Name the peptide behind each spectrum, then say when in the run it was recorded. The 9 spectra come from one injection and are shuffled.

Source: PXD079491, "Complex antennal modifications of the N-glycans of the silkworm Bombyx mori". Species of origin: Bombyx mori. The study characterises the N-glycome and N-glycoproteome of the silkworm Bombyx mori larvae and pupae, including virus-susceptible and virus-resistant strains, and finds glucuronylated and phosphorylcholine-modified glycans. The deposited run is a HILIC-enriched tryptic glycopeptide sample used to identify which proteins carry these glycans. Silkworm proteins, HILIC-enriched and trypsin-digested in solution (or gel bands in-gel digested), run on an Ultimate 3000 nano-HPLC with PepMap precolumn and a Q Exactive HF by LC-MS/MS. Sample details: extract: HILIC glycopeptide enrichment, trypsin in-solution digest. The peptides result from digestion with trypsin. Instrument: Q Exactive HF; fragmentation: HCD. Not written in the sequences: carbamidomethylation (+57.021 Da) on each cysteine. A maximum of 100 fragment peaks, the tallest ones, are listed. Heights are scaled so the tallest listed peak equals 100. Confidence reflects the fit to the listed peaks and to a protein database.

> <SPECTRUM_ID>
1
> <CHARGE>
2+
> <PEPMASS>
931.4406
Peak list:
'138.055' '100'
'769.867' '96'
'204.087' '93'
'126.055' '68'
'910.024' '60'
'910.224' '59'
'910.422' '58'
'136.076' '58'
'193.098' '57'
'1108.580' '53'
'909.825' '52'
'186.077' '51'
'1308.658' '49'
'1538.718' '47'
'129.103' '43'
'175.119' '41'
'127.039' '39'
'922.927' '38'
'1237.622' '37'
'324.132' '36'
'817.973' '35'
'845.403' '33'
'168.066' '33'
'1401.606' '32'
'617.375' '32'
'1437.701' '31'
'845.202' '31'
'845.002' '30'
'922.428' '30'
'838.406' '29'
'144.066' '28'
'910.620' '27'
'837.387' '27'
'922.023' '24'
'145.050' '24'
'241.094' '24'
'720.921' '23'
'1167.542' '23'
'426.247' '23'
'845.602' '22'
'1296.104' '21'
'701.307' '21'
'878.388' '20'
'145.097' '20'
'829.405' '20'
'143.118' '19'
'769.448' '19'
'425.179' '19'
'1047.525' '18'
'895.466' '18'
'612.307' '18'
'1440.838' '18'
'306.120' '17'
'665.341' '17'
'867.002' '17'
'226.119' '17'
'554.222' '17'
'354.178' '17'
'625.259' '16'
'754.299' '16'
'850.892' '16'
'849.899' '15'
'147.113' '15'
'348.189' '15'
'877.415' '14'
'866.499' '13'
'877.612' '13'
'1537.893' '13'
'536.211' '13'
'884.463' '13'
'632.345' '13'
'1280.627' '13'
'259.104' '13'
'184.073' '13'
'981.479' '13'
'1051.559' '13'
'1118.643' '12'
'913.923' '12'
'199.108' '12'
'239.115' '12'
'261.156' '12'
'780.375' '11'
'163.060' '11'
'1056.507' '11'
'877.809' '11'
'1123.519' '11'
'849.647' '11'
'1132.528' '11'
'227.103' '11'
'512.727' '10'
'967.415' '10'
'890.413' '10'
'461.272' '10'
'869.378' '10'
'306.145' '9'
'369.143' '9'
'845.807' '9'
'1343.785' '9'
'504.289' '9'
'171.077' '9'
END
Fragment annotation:
y1 175.119
y4 504.289
y5 617.375
y7 895.466
y9 1051.559
y10 1108.580
y11 1237.622
y12 1308.658
y13 1437.701
y15²⁺ 838.406
b3 324.132
b4 425.179
b5 554.222
b6 625.259
b7 754.299
b10 967.415
y15-H2O²⁺ 829.405
b3-H2O 306.120
b5-H2O 536.211
precursor-H2O²⁺ 922.428
precursor-NH3²⁺ 922.927
imm Y 136.076
Top candidate: GEHTEAEGGVYDISNKR, probability 0.99
Eluted at 57.6 min

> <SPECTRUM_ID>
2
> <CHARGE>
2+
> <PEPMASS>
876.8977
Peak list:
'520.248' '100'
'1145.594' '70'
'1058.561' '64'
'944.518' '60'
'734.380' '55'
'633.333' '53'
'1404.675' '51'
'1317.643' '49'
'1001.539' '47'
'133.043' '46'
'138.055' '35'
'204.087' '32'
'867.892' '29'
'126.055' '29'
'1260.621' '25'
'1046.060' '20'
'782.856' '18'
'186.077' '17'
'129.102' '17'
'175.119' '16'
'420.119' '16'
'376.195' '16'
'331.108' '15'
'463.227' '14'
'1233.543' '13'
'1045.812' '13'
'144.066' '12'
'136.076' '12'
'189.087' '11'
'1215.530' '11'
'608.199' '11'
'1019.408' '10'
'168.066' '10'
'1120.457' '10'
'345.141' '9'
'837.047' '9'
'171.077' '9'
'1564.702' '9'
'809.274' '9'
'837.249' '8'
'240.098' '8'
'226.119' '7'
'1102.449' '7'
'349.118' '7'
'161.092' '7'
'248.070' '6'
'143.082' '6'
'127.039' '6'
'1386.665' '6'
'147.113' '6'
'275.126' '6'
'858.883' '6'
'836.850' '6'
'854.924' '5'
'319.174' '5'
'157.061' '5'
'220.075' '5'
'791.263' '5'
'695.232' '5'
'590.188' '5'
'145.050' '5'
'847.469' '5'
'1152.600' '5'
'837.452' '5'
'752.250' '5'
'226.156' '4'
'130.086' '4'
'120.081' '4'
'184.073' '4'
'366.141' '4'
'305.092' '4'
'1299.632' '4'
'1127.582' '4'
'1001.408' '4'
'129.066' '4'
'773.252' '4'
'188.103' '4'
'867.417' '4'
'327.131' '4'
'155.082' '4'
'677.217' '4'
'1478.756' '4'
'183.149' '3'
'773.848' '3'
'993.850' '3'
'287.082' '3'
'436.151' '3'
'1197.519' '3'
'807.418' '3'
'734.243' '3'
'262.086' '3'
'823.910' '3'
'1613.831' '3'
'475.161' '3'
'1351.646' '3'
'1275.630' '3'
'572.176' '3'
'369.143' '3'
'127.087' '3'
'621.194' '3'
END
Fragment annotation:
y1 175.119
y3 319.174
y4 376.195
y5 463.227
y6 520.248
y7 633.333
y8 734.380
y9 847.469
y10 944.518
y11 1001.539
y12 1058.561
y13 1145.594
y14 1260.621
y15 1317.643
y16 1404.675
y17 1564.702
y17²⁺ 782.856
b2 189.087
b3 349.118
b4 436.151
b6 608.199
b7 695.232
b8 752.250
b9 809.274
b11 1019.408
b12 1120.457
b13 1233.543
y13-H2O 1127.582
y15-H2O 1299.632
y16-H2O 1386.665
y17-H2O²⁺ 773.848
b2-H2O 171.077
b3-H2O 331.108
b5-H2O 475.161
b6-H2O 590.188
b7-H2O 677.217
b8-H2O 734.243
b9-H2O 791.263
b11-H2O 1001.408
b12-H2O 1102.449
b13-H2O 1215.530
a2 161.092
precursor-H2O²⁺ 867.892
internal-GP-CO 127.087
internal-GP 155.082
internal-CS-CO 220.075
internal-CS 248.070
internal-TC 262.086
internal-CSG-H2O 287.082
internal-CSG 305.092
internal-CSGD 420.119
imm C(cam) 133.043
Top candidate: STCSGDSGGPLTIGSGGSR, probability 0.99
Eluted at 75.1 min

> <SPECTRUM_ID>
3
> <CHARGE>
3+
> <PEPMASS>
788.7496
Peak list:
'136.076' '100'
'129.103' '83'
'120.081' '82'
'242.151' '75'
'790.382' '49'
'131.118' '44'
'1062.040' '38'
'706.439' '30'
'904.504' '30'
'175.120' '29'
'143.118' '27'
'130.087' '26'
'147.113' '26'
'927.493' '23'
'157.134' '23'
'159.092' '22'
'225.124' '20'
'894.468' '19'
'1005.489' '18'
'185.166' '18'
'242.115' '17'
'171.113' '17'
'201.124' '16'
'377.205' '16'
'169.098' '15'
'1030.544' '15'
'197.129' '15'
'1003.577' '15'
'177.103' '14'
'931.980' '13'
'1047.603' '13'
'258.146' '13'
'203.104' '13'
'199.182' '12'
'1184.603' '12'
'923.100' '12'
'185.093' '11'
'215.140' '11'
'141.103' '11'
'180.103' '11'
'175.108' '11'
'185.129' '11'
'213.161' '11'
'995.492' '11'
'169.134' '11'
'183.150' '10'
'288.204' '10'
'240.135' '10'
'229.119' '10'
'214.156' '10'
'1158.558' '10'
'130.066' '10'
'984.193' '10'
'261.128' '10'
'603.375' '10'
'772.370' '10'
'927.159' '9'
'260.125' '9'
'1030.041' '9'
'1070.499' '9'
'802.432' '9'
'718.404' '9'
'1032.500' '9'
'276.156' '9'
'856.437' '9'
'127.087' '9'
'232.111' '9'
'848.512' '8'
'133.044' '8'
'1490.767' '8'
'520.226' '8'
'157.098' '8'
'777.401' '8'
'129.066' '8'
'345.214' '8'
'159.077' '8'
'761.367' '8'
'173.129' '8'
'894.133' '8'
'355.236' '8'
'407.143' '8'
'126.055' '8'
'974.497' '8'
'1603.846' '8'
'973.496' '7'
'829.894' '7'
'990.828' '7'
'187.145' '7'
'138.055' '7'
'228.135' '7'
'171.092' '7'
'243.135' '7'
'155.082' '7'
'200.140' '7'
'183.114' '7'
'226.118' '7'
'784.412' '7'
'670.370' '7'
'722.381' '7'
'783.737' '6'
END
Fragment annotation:
y1 147.113
y2 276.156
y3 377.205
y5 603.375
y6 718.404
y8 904.504
y9 1003.577
y13 1490.767
y14 1603.846
y14²⁺ 802.432
y16²⁺ 931.980
y17²⁺ 1005.489
y18²⁺ 1062.040
b2 242.151
b3 355.236
b6 761.367
y1-H2O 129.103
y1-NH3 130.087
y2-H2O 258.146
y3-H2O²⁺ 180.103
y17-CH4SO²⁺ 973.496
y18-CH4SO²⁺ 1030.041
b2-NH3 225.124
a2 214.156
internal-M[+15.9949]CV 407.143
internal-IM[+15.9949]CV 520.226
imm C(cam) 133.044
y18-CH4SO²⁺+i 1030.544
Top candidate: LQIM[+15.9949]CVIEDDKVSVDLLTEK, probability 0.99
Eluted at 162.6 min

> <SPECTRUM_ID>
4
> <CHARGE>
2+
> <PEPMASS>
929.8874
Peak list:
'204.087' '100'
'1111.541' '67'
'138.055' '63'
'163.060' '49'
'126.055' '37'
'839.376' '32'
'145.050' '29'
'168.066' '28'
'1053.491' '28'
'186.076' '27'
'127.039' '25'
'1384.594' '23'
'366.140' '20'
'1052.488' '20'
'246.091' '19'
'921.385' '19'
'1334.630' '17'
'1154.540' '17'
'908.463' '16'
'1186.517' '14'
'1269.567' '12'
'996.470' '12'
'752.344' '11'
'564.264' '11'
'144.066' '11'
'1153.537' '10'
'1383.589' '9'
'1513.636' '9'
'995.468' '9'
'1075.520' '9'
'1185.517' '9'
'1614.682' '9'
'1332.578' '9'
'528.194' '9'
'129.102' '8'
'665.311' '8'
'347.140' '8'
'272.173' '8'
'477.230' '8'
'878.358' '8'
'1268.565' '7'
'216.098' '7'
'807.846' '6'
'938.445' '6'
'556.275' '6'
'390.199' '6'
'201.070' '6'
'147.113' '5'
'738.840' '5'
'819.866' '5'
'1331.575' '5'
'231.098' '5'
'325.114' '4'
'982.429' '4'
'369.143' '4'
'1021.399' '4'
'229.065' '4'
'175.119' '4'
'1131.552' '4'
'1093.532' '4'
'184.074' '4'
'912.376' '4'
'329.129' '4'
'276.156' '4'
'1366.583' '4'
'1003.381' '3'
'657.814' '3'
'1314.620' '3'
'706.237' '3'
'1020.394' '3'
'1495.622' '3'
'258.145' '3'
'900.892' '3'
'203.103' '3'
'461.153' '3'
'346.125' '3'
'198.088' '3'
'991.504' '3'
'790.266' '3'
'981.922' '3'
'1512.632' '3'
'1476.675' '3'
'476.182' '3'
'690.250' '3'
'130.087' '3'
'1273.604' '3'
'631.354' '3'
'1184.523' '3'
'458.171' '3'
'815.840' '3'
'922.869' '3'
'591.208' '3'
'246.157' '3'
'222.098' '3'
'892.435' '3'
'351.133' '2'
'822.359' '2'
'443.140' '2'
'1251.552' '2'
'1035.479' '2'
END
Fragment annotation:
y1 147.113
y2 276.156
y3 390.199
y4 477.230
y5 564.264
y6 665.311
y7 752.344
y8 839.376
y9 938.445
y10 995.468
y11 1052.488
y12 1153.537
y13 1268.565
y14 1383.589
y15 1512.632
b2 246.091
b3 347.140
b4 476.182
b5 591.208
b6 706.237
b10 1020.394
y1-H2O 129.102
y1-NH3 130.087
y2-H2O 258.145
b2-NH3 229.065
b3-H2O 329.129
b4-H2O 458.171
internal-TGG-H2O 198.088
internal-TGG 216.098
internal-TED 346.125
internal-TEDD 461.153
b10+i 1021.399
Top candidate: MNTEDDTGGVSSTSSNEK, probability 0.99
Eluted at 34.9 min

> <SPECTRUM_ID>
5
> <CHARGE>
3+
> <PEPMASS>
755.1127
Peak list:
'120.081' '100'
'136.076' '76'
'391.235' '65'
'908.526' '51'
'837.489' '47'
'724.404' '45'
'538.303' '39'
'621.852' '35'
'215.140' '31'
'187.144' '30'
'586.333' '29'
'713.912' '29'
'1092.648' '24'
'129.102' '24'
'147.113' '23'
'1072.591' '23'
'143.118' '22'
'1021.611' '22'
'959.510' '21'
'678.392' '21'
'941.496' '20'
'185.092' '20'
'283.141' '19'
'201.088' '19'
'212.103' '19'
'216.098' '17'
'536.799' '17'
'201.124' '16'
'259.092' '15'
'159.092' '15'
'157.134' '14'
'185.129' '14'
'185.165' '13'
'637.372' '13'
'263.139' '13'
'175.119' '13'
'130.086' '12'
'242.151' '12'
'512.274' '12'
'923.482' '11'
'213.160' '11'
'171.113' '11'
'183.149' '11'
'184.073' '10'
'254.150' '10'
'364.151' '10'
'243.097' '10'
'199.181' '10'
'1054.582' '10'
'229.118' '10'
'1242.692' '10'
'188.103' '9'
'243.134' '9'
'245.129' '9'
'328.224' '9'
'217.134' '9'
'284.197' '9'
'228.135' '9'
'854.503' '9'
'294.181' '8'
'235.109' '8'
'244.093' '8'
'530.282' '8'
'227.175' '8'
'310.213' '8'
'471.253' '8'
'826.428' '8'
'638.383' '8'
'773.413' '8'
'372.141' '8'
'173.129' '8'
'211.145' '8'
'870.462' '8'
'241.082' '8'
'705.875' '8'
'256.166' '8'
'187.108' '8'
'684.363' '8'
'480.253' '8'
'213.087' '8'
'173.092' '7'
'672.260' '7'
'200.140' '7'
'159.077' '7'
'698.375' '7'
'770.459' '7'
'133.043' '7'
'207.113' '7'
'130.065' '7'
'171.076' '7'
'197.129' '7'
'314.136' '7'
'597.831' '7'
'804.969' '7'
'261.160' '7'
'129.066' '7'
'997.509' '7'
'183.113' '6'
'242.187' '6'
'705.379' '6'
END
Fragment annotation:
y1 147.113
y2 294.181
y3 391.235
y4 538.303
y5 637.372
y6 724.404
y7 837.489
y8 908.526
y9 1021.611
y10 1092.648
b2 215.140
b3 328.224
b9 959.510
b10 1072.591
b12 1242.692
y1-H2O 129.102
y1-NH3 130.086
b2-H2O 197.129
b3-H2O 310.213
b8-H2O 870.462
b9-H2O 941.496
b10-H2O 1054.582
a2 187.144
internal-VA-CO 143.118
internal-AL-CO 157.134
internal-VA 171.113
internal-TA 173.092
internal-LS-CO 173.129
internal-LS-H2O 183.113
internal-AL 185.129
internal-LV-CO 185.165
internal-SV 187.108
internal-LL-CO 199.181
internal-LS 201.124
internal-LV 213.160
internal-FP-CO 217.134
internal-LL 227.175
internal-LQ 242.151
internal-FP 245.129
internal-AIA 256.166
internal-ALV 284.197
imm F 120.081
Top candidate: TLLQTTETALVAIALSVFPFK, probability 0.99
Eluted at 222.0 min

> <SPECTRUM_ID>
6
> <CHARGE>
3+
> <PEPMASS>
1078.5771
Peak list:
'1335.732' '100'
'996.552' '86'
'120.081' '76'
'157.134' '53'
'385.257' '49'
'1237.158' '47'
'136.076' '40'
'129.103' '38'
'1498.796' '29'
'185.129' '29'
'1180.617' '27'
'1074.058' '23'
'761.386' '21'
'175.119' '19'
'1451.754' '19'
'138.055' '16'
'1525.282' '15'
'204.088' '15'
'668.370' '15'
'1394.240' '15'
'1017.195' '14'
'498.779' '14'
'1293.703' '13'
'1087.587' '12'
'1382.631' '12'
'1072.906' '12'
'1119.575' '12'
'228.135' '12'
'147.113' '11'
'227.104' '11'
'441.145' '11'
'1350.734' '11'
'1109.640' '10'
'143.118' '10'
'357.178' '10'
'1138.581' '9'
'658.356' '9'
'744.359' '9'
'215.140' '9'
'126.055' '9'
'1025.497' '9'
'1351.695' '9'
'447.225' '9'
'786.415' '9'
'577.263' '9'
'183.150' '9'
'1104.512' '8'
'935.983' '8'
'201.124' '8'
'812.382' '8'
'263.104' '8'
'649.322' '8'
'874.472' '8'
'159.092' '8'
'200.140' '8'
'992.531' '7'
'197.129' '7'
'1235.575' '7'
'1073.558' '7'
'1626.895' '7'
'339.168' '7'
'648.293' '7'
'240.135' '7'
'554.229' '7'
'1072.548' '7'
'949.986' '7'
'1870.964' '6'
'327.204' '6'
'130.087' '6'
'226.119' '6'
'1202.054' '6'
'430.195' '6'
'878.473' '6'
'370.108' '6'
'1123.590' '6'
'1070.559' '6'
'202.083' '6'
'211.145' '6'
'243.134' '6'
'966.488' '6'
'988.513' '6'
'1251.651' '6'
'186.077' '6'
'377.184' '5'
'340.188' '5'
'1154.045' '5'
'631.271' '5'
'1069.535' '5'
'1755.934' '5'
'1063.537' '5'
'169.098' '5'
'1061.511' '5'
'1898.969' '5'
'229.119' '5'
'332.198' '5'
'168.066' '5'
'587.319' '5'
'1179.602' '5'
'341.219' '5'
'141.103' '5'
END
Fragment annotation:
y1 175.119
y3 385.257
y5 587.319
y6 658.356
y7 786.415
y9 996.552
y9²⁺ 498.779
y10 1109.640
y12 1335.732
y12²⁺ 668.370
y13 1498.796
y14 1626.895
y15 1755.934
y15²⁺ 878.473
y16 1870.964
y16²⁺ 935.983
y17²⁺ 992.531
y18²⁺ 1074.058
y19²⁺ 1123.590
y20²⁺ 1180.617
y21²⁺ 1237.158
y22²⁺ 1293.703
y23²⁺ 1350.734
y24²⁺ 1394.240
y25²⁺ 1451.754
y26²⁺ 1525.282
y26³⁺ 1017.195
b2 185.129
b3 332.198
b4 447.225
b7 761.386
b8 874.472
b9 988.513
b10 1087.587
b16 1898.969
b16²⁺ 949.986
b19²⁺ 1119.575
b6-NH3 631.271
b7-NH3 744.359
b10-NH3 1070.559
a2 157.134
internal-IP-CO 183.150
internal-NI-CO 200.140
internal-LD-CO 201.124
internal-SN 202.083
internal-IP 211.145
internal-EI-CO 215.140
internal-PE 227.104
internal-NI 228.135
internal-LD 229.119
internal-EI 243.134
internal-FD 263.104
internal-INV 327.204
internal-PEI 340.188
internal-NII 341.219
internal-NVY 377.184
internal-DSNI 430.195
imm F 120.081
imm Y 136.076
Top candidate: ALFDSNIINVYLDEKYPEIPLQASDPLR, probability 0.99
Eluted at 203.2 min

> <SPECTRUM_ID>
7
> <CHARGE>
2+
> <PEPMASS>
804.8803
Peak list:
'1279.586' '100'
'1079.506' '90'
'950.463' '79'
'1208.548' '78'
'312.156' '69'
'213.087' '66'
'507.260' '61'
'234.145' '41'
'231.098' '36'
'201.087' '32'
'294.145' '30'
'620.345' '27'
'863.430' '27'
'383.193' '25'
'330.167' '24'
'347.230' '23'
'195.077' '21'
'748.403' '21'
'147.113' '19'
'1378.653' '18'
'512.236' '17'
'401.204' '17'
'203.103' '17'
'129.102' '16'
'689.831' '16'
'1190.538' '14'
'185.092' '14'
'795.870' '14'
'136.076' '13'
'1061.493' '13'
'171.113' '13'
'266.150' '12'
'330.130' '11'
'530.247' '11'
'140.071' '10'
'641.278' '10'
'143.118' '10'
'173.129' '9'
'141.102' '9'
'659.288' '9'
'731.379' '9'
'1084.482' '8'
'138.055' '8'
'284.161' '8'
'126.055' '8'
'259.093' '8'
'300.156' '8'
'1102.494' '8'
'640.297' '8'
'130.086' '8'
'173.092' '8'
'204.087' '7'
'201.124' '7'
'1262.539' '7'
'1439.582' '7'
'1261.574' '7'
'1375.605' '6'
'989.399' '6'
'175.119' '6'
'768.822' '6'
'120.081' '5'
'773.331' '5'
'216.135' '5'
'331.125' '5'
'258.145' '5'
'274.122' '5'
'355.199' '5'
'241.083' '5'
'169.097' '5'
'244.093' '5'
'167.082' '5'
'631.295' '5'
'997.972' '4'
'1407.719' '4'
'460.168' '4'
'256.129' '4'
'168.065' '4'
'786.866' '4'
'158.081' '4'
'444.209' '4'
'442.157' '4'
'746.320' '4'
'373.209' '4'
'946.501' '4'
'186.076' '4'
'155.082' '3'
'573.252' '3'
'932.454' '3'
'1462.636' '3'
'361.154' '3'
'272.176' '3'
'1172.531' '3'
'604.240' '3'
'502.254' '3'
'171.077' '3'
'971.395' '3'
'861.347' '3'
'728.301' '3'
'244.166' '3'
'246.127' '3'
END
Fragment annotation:
y1 147.113
y2 234.145
y3 347.230
y4 507.260
y5 620.345
y6 748.403
y7 863.430
y8 950.463
y9 1079.506
y10 1208.548
y11 1279.586
y11²⁺ 640.297
y12 1378.653
y12²⁺ 689.831
b2 231.098
b3 330.167
b4 401.204
b5 530.247
b6 659.288
b7 746.320
b8 861.347
b9 989.399
b10 1102.494
b12 1375.605
b13 1462.636
y1-H2O 129.102
y1-NH3 130.086
y2-H2O 216.135
y6-NH3 731.379
y8-H2O 932.454
y9-H2O 1061.493
y10-H2O 1190.538
y11-H2O 1261.574
y11-H2O²⁺ 631.295
b2-H2O 213.087
b3-H2O 312.156
b4-H2O 383.193
b5-H2O 512.236
b6-H2O 641.278
b9-H2O 971.395
b10-H2O 1084.482
a2 203.103
a4 373.209
a5 502.254
precursor-H2O²⁺ 795.870
internal-VA-CO 143.118
internal-VA 171.113
internal-AE-CO 173.092
internal-TV-CO 173.129
internal-AE 201.087
internal-TV 201.124
internal-EE-H2O 241.083
internal-DQ 244.093
internal-LC-CO 246.127
internal-EE 259.093
internal-LC 274.122
internal-VAE 300.156
internal-AEE 330.130
internal-SDQ 331.125
internal-CLS 361.154
internal-SDQL 444.209
internal-ESDQ 460.168
Top candidate: ETVAEESDQLCLSK, probability 0.99
Eluted at 90.7 min

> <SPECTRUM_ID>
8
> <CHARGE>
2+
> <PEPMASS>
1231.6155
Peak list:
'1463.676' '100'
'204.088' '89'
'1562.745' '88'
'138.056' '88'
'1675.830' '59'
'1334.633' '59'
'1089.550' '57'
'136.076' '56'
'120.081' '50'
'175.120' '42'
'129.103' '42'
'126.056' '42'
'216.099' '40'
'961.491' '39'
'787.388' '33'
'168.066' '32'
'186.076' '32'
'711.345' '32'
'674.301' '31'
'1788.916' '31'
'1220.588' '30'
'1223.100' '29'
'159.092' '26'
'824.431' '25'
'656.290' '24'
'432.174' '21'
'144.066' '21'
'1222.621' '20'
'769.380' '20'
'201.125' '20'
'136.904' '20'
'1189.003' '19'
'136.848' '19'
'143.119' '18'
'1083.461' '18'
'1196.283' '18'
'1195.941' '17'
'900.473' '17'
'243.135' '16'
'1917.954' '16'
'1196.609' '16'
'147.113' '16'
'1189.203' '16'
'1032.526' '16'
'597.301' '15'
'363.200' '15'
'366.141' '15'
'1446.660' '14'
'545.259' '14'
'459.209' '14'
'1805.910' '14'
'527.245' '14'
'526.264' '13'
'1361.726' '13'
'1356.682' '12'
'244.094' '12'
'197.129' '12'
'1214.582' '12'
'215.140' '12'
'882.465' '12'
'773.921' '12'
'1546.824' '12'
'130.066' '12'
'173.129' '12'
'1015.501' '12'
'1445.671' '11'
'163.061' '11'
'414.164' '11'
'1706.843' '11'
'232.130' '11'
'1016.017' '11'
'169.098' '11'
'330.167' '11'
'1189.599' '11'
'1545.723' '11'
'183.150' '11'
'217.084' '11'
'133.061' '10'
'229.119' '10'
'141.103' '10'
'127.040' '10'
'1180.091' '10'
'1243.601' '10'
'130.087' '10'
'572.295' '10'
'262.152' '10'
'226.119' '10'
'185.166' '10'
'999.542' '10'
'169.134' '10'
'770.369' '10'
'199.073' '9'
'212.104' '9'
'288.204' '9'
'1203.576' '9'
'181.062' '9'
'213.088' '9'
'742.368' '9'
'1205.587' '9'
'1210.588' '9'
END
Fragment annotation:
y1 175.120
y2 262.152
y3 363.200
y4 526.264
y5 597.301
y6 711.345
y7 824.431
y8 961.491
y9 1032.526
y10 1089.550
y11 1220.588
y12 1334.633
y13 1463.676
y14 1562.745
y15 1675.830
y16 1788.916
y17 1917.954
y18²⁺ 1016.017
b2 216.099
b4 432.174
b5 545.259
b6 674.301
b7 787.388
b8 900.473
b9 999.542
y9-NH3 1015.501
y13-H2O 1445.671
y13-NH3 1446.660
y14-NH3 1545.723
b2-NH3 199.073
b4-H2O 414.164
b5-H2O 527.245
b6-H2O 656.290
b7-H2O 769.380
b8-H2O 882.465
precursor-NH3²⁺ 1223.100
internal-DL-CO 201.125
internal-LE-CO 215.140
internal-TD 217.084
internal-DL 229.119
internal-LE 243.135
internal-EN 244.094
internal-TDL 330.167
internal-TDLE 459.209
imm Y 136.076
Top candidate: SQTDLELLVENMGAHLNAYTSR, probability 0.99
Eluted at 209.7 min

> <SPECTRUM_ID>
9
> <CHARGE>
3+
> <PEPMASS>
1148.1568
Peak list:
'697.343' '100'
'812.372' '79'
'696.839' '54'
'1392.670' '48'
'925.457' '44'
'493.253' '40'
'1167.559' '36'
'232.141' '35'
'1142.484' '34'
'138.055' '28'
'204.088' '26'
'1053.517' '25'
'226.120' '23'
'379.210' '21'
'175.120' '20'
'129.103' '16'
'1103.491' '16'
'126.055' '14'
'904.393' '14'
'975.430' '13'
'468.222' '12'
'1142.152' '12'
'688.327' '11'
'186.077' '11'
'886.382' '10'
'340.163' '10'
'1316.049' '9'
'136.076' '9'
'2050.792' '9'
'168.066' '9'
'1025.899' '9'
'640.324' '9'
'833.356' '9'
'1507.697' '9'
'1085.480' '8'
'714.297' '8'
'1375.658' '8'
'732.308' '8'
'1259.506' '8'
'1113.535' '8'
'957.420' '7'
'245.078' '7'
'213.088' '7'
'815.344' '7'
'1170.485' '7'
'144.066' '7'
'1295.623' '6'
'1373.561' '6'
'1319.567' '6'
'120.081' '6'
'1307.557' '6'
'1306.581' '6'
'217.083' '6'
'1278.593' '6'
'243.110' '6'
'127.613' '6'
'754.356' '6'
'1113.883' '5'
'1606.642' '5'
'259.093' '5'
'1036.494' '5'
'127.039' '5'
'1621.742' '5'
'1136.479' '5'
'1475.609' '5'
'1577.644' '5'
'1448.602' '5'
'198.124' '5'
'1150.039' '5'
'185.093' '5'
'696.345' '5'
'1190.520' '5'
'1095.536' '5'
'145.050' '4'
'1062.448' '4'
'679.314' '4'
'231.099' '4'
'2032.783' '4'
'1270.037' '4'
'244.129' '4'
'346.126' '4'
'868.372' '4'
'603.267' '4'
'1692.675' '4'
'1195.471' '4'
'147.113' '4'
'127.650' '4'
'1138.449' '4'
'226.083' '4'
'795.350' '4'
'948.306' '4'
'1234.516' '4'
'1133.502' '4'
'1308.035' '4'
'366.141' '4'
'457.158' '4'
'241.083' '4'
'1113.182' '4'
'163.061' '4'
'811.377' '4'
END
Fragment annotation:
y1 175.120
y2 232.141
y3 379.210
y4 493.253
y5 640.324
y6 697.343
y7 812.372
y8 925.457
y9 1053.517
y10 1167.559
y11 1295.623
y12 1392.670
y12²⁺ 696.839
y13 1507.697
y13²⁺ 754.356
y14 1621.742
y14²⁺ 811.377
y18²⁺ 1062.448
y20²⁺ 1170.485
y21²⁺ 1234.516
y22²⁺ 1270.037
b2 231.099
b5 603.267
b6 732.308
b7 833.356
b8 904.393
b9 975.430
b10 1103.491
b11 1190.520
b12 1319.567
b13 1448.602
b14 1577.644
b15 1692.675
b18 2050.792
b18²⁺ 1025.899
b20²⁺ 1138.449
b21²⁺ 1195.471
b22²⁺ 1259.506
b23²⁺ 1316.049
b24²⁺ 1373.561
b26²⁺ 1475.609
y7-NH3 795.350
y9-NH3 1036.494
y11-NH3 1278.593
y12-NH3²⁺ 688.327
b2-H2O 213.088
b4-H2O 457.158
b6-H2O 714.297
b7-H2O 815.344
b8-H2O 886.382
b9-H2O 957.420
b10-H2O 1085.480
b18-H2O 2032.783
precursor-H2O³⁺ 1142.152
precursor-NH3³⁺ 1142.484
internal-PQ-CO 198.124
internal-SE 217.083
internal-PQ 226.120
internal-EE-H2O 241.083
internal-QN 243.110
internal-DK 244.129
internal-ED 245.078
internal-EE 259.093
internal-PQN 340.163
internal-TED 346.126
internal-PQNQ 468.222
imm F 120.081
Top candidate: ETEDKETAAQSEEEDENDPQNQIDGFNFGR, probability 0.99
Eluted at 117.7 min